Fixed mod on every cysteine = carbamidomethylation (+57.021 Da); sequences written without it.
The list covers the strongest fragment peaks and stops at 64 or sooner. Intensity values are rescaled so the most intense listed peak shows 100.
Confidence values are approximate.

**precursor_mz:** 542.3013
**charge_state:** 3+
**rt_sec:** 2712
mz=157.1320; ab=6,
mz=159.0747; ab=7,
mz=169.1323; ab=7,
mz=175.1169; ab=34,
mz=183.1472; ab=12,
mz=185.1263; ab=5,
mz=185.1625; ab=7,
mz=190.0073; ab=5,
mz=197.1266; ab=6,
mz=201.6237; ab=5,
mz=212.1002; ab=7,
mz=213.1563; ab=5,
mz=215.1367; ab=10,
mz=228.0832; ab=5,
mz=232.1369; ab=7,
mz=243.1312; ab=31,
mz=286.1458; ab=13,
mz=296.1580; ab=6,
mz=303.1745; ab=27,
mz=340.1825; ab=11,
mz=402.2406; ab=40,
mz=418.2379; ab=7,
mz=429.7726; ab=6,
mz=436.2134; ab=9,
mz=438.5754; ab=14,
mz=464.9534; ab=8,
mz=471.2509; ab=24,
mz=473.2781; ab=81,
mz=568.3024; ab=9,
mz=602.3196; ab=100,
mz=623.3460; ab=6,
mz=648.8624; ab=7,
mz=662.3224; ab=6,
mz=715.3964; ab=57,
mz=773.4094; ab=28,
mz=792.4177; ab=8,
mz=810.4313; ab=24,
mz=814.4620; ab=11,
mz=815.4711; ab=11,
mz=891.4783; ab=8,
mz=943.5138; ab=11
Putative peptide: LAGTQPLEVLEAVQR isolated at M+1
Probability: 90%
Close rivals: none in contention
PTMs: none; Elemental formula: C71H122N20O23; Monoisotopic mass: 1622.8992 Da; Explained intensity: 79%; From protein: Ubiquitin-like modifier-activating enzyme 1 (UBA1, P22314); Location: 679-693; Organism: Homo sapiens; Measured neutral mass: 1623.882 Da (M+1 peak); Residues the ladder does not order: L1-A2, G3-Q5
Peak identities:
ion	m/z
a(2)	157.13
internal-GT	159.07
y(1)	175.12
b(2)	185.13
internal-VL-CO	185.16
y(3)++	201.62
internal-VL	213.16
internal-LE-CO	215.14
internal-LE	243.13
y(2)-NH3	286.15
y(2)	303.17
internal-PLE	340.18
y(3)	402.24
b(5)	471.25
y(4)	473.28
b(6)	568.30
y(5)	602.32
y(6)	715.40
b(8)-H2O	792.42
b(8)	810.43
y(7)	814.46
y(7) 13C	815.47
b(9)-H2O	891.48
y(8)	943.51

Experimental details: Species sampled: Homo sapiens. Digestion was done with trypsin. The experiment used HCD for fragmentation.